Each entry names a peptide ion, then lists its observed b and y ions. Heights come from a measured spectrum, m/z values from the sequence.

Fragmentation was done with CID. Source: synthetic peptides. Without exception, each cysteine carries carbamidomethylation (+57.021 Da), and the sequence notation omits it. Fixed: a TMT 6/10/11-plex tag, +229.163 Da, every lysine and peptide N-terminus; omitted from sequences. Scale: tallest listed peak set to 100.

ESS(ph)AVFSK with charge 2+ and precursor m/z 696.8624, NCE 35
355.23 <3> <y4++>; 359.21 <24> <b1>; 376.28 <44> <y1>; 390.74 <4> <y5++>; 446.24 <19> <b2>; 463.31 <35> <y2>;
474.24 <4> <y6++>; 517.76 <7> <y7++>; 610.38 <100> <y3>; 613.24 <8> <b3>; 684.28 <18> <b4>; 709.44 <28> <y4>;
780.48 <100> <y5>; 783.35 <55> <b5>; 930.42 <23> <b6>; 947.48 <6> <y6>; 1017.45 <16> <b7>; 1034.51 <7> <y7>

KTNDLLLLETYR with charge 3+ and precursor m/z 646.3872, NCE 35
294.22 <2> <b1++>; 401.76 <3> <b3++>; 459.28 <100> <b4++>; 515.82 <26> <b5++>; 568.27 <5> <y4>; 572.36 <43> <b6++>;
628.90 <27> <b7++>; 681.36 <11> <y5>; 685.44 <19> <b8++>; 749.97 <17> <b9++>; 794.44 <12> <y6>; 800.49 <4> <b10++>;
882.02 <5> <b11++>; 907.52 <8> <y7>; 917.55 <1> <b4>; 1020.61 <21> <y8>; 1030.63 <1> <b5>; 1135.64 <2> <y9>;
1143.71 <1> <b6>; 1350.73 <1> <y11>

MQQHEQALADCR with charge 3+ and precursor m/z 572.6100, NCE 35
335.15 <79> <y2>; 377.70 <13> <b4++>; 442.22 <25> <b5++>; 450.18 <7> <y3>; 489.27 <2> <b2>; 506.25 <29> <b6++>;
521.21 <11> <y4>; 541.77 <32> <b7++>; 550.25 <4> <y9++>; 598.31 <20> <b8++>; 617.33 <11> <b3>; 634.30 <25> <y5>;
691.34 <100> <b10++>; 705.33 <14> <y6>; 754.39 <9> <b4>; 771.36 <2> <b11++>; 833.39 <12> <y7>; 883.43 <4> <b5>;
962.44 <6> <y8>

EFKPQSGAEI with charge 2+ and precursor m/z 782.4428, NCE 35
359.21 <7> <b1>; 476.24 <1> <y5>; 506.28 <4> <b2>; 544.83 <16> <b5++>; 588.34 <14> <b6++>; 603.34 <2> <y9++>;
616.86 <21> <b7++>; 652.37 <42> <b8++>; 701.35 <18> <y7>; 716.90 <100> <b9++>; 863.54 <26> <b3>; 1058.60 <6> <y8>;
1088.65 <4> <b5>; 1205.67 <8> <y9>; 1303.74 <1> <b8>

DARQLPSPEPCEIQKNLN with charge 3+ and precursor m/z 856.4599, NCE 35
286.67 <2> <b3++>; 345.20 <17> <b1>; 350.70 <4> <b4++>; 407.24 <5> <b5++>; 416.23 <2> <b2>; 455.77 <5> <b6++>;
499.29 <10> <b7++>; 547.81 <6> <b8++>; 572.34 <3> <b3>; 612.33 <100> <b9++>; 660.86 <7> <b10++>; 672.86 <16> <y9++>;
700.39 <13> <b4>; 717.45 <9> <y4>; 737.38 <30> <y10++>; 740.87 <13> <b11++>; 785.91 <9> <y11++>; 805.40 <49> <b12++>;
813.48 <16> <b5>; 829.42 <7> <y12++>; 845.50 <36> <y5>; 861.94 <4> <b13++>; 877.95 <4> <y13++>; 910.53 <2> <b6>;
925.97 <20> <b14++>; 934.49 <4> <y14++>; 958.59 <11> <y6>; 997.56 <14> <b7>; 998.52 <5> <y15++>; 1076.57 <2> <y16++>;
1087.63 <5> <y7>; 1094.62 <3> <b8>; 1104.60 <13> <b15++>; 1112.09 <27> <y17++>; 1161.62 <13> <b16++>; 1218.16 <1> <b17++>;
1223.66 <31> <b9>; 1247.66 <2> <y8>; 1344.71 <22> <y9>; 1570.81 <2> <y11>; 1609.78 <1> <b12>; 1754.89 <1> <y13>;
1850.93 <1> <b14>

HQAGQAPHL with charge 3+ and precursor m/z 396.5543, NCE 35
132.10 <3> <y1>; 183.61 <2> <y3++>; 184.12 <8> <b1++>; 248.15 <100> <b2++>; 269.16 <27> <y2>; 283.67 <67> <b3++>;
312.18 <23> <b4++>; 347.19 <31> <y7++>; 366.21 <27> <y3>; 367.23 <91> <b1>; 376.21 <26> <b5++>; 411.72 <44> <b6++>;
437.25 <19> <y4>; 460.25 <6> <b7++>; 495.29 <10> <b2>; 528.78 <30> <b8++>; 565.31 <8> <y5>; 566.32 <6> <b3>;
622.33 <55> <y6>; 623.35 <22> <b4>; 693.37 <19> <y7>; 822.44 <2> <b6>

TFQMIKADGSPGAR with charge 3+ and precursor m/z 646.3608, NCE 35
331.22 <2> <b1>; 400.23 <5> <y4>; 478.29 <2> <b2>; 487.26 <1> <y5>; 544.28 <52> <y6>; 600.85 <2> <y10++>;
604.37 <16> <b6++>; 606.34 <5> <b3>; 639.89 <4> <b7++>; 659.31 <3> <y7>; 666.37 <2> <y11++>; 697.40 <100> <b8++>;
725.91 <6> <b9++>; 730.35 <7> <y8>; 737.39 <4> <b4>; 769.43 <23> <b10++>; 803.93 <12> <y13++>; 846.46 <8> <b12++>;
850.47 <3> <b5>; 881.98 <14> <b13++>; 1087.61 <1> <y9>

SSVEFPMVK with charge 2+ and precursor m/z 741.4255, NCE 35
317.20 <14> <b1>; 376.28 <54> <y1>; 404.23 <24> <b2>; 475.34 <35> <y2>; 503.30 <29> <b3>; 606.38 <8> <y3>;
632.35 <97> <b4>; 703.44 <100> <y4>; 779.41 <59> <b5>; 850.51 <39> <y5>; 876.47 <3> <b6>; 979.55 <15> <y6>;
1007.51 <8> <b7>; 1078.62 <6> <y7>; 1106.58 <8> <b8>; 1165.65 <4> <y8>